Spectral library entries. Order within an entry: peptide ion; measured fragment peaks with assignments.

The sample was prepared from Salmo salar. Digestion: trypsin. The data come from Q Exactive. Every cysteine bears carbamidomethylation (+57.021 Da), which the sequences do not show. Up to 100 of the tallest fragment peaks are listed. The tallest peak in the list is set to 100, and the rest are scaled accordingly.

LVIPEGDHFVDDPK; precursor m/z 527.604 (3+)
153.102 3
181.061 8
185.165 61 a2
199.181 8
209.129 3
210.025 5
213.160 44 b2
226.155 19 y2-H2O
244.165 100 y2
284.135 2
285.134 4 internal-HF
292.103 2
310.115 4 internal-GDH
399.150 5 internal-PEGD
421.146 2
439.161 2 internal-EGDH
449.190 2
457.183 3 internal-GDHF
476.770 2
506.704 7
509.222 1
518.201 2
525.315 2
536.209 11 internal-PEGDH
614.255 9
628.279 6 y11^2+
655.282 6
665.264 2
671.274 3
683.277 14 internal-PEGDHF
720.360 3 y6
729.283 2
782.341 7
786.304 10
857.412 3 y7
873.534 5
879.359 1
897.360 9
915.345 7
994.395 5
1011.464 1
1012.401 40
1029.464 3 y9
1125.485 8
1158.504 1 y10
ID confidence: almost certain